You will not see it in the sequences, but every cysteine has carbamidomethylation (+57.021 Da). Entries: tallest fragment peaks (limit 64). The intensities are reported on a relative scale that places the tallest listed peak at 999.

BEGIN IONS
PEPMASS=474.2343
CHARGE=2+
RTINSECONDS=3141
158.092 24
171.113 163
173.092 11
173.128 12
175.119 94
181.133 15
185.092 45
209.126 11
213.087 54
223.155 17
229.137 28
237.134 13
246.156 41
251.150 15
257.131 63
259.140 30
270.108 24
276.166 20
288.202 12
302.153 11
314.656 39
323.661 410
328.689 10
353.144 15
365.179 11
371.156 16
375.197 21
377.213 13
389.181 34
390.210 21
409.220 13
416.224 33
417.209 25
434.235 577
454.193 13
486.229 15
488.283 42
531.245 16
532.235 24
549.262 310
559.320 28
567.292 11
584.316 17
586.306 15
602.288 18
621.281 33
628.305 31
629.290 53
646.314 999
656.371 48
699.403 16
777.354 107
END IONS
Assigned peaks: y1 = 175.119; y2 = 276.166; y3 = 377.213; y4 = 434.235; y5 = 549.262; y6 = 646.314; y6 2+ = 323.661; y7 = 777.354; y7 2+ = 389.181; b2 = 171.113; b3 = 302.153; y1-NH3 = 158.092; y2-NH3 = 259.140; y4-H2O = 416.224; y4-NH3 = 417.209; y5-NH3 = 532.235; y6-H2O = 628.305; y6-NH3 = 629.290; y6-H2O 2+ = 314.656; PD-CO internal = 185.092; PD internal = 213.087; PDG internal = 270.108; PDGT internal = 371.156
Putative peptide: GLMPDGTTR 0.99
Error: -0.2 ppm
Precursor neutral mass: 946.454 Da
Probably co-isolated: ATVHIKDPALEAR, charge 3, m/z 474.27; its peaks: b2 = 173.092; y2 = 246.156; y3 = 375.197; b4 = 409.220; y4 = 488.283; y5 = 559.320; y6 = 656.371

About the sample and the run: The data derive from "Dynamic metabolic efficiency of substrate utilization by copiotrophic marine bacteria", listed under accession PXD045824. The study covers Alteromonas macleodii and Ruegeria pomeroyi DSS-3. Recorded for this sample: strain: DSS-3; material: cells; medium: acetate. Proteolysis: trypsin. Spectra from Orbitrap Fusion.